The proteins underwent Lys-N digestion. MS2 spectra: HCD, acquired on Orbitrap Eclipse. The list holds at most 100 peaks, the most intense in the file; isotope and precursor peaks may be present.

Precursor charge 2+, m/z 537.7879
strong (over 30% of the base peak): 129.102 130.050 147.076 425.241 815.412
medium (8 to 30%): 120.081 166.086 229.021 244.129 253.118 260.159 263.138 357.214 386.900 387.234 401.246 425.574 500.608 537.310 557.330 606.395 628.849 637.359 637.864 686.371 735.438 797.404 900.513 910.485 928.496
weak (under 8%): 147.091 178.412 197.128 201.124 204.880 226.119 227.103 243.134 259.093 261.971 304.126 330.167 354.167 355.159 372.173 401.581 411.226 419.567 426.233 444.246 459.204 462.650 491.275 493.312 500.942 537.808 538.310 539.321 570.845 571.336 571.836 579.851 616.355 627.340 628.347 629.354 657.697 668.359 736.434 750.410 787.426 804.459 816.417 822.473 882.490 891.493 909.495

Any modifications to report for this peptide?
Nope.

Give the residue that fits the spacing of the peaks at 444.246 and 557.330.
The gap comes to 113.084. The residue that fits is leucine or isoleucine (L/I), residue mass 113.084.

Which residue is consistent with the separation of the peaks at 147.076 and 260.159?
For a gap of 113.083, the match is leucine or isoleucine (L/I), with residue mass 113.084.

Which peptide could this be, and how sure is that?
KDLSLEEIQ, probability 99%

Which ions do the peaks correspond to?
- 147.076: y1+
- 130.050: y1-NH3+
- 815.412: b7+
- 797.404: b7-H2O+
- 260.159: y2+
- 686.371: b6+
- 928.496: b8+
- 357.214: b3+
- 557.330: b5+
- 910.485: b8-H2O+
- 244.129: b2+
- 243.134: y2-NH3+
- 227.103: b2-NH3+
- 259.093: EE internal
- 372.173: y3-NH3+
- 444.246: b4+
- 330.167: SLE internal
- 201.124: LS internal
- 816.417: b7+ iso1
- 668.359: b6-H2O+
- 426.233: b4-H2O+
- 226.119: b2-H2O+

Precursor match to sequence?
Compared with the calculated m/z (537.7875), the error amounts to +0.7 ppm.

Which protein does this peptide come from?
Stathmin (STMN1, P16949), residues 43 to 51 (not unique: other genes encoding it, 1).

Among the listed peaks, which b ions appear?
b2, b3, b4, b5, b6, b7 and b8.